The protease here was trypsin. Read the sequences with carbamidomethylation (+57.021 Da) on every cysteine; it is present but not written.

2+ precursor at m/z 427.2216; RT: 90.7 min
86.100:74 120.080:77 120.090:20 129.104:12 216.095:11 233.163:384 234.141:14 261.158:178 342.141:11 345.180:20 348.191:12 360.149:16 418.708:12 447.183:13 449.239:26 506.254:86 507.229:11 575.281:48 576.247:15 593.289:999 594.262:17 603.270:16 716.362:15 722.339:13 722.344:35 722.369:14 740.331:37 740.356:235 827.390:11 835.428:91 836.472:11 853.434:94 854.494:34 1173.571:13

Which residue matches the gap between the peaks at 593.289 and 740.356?
With a residue mass of 147.068, phenylalanine (F) matches the gap of 147.067.

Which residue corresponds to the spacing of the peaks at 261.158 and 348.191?
Between the peaks lies a gap of 87.033, matching serine (S), for which the residue mass is 87.032.

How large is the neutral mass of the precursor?
852.429 Da, the result of (m/z minus 1.00728) times 2.

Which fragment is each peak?
  234.141 y2 +SK
  449.239 y4 +SQ
  506.254 y5 +G
  593.289 y6 +S
  740.356 y7 +F
  261.158 b2 +LF
  348.191 b3 +S
  129.104 y1-18
  345.180 y3-17
  575.281 y6-18
  722.344 y7-18
  603.270 b6-17
  233.163 a2
  418.708 precursor-17^2
  853.434 precursor
  360.149 internal-SGSQ
  120.080 imm. F

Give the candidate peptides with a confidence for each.
LFSGSQSK
Reliability: confident

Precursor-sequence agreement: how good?
The expected m/z is 427.2243, making the error -6.4 ppm.

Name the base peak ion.
m/z 593.289 is y6: the last 6 residues (SGSQSK), charge 1+.